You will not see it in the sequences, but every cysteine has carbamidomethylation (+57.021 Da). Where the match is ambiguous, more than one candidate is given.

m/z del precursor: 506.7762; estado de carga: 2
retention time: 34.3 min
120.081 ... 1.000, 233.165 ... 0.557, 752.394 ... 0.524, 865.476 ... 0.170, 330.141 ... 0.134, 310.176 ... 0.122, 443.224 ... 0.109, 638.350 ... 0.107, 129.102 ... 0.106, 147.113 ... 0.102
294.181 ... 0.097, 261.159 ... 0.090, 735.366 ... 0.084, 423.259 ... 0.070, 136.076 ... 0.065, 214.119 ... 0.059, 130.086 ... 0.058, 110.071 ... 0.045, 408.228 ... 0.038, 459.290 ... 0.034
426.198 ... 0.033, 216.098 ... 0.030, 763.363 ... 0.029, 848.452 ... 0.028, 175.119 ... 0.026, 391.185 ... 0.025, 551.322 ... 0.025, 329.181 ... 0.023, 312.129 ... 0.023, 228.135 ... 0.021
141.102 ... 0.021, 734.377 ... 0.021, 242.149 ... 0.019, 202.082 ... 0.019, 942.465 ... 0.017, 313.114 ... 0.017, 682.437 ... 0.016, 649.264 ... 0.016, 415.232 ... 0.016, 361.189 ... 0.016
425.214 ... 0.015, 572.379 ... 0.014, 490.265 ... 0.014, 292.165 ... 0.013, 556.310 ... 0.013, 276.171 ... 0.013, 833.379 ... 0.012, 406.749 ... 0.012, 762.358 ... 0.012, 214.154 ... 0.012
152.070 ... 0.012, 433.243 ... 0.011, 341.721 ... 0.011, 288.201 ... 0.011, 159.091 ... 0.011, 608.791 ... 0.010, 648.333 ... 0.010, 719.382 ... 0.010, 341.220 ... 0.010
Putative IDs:
#1 FLNSQIYK: 99%
PTMs: none
Elemental formula: C48H73N11O13
Calculated mass: 1011.5389 Da
Bonds covered: 7 of 7
Order taken from the database: none
Ion assignments: 120.08 imm F, 233.17 a2, 752.39 y6, 865.48 y7, 330.14 internal-NSQ, 310.18 y2, 443.22 internal-LNSQ, 638.35 y5, 129.10 y1-H2O, 147.11 y1, 261.16 b2, 735.37 y6-NH3, 423.26 y3, 136.08 imm Y, 130.09 y1-NH3, 216.10 internal-SQ, 848.45 y7-NH3, 551.32 y4, 329.18 internal-SQI, 312.13 internal-NSQ-H2O, 228.14 internal-LN, 734.38 y6-H2O, 242.15 internal-QI, 202.08 internal-NS, 292.17 y2-H2O, 214.15 internal-QI-CO, 433.24 y7²⁺

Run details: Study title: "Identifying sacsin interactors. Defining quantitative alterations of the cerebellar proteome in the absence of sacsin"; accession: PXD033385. The study's record names Homo sapiens and Mus musculus. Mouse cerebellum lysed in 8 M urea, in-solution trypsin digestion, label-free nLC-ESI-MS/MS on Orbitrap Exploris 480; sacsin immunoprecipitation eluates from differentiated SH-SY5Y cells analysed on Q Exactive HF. Recorded for this sample: strain: C57BL/6; material: cerebellum; genotype: wild type; extract: whole tissue lysate (8 M urea); method: Orbitrap Exploris 480. Proteins were subjected to digestion with trypsin. Fragmented by HCD.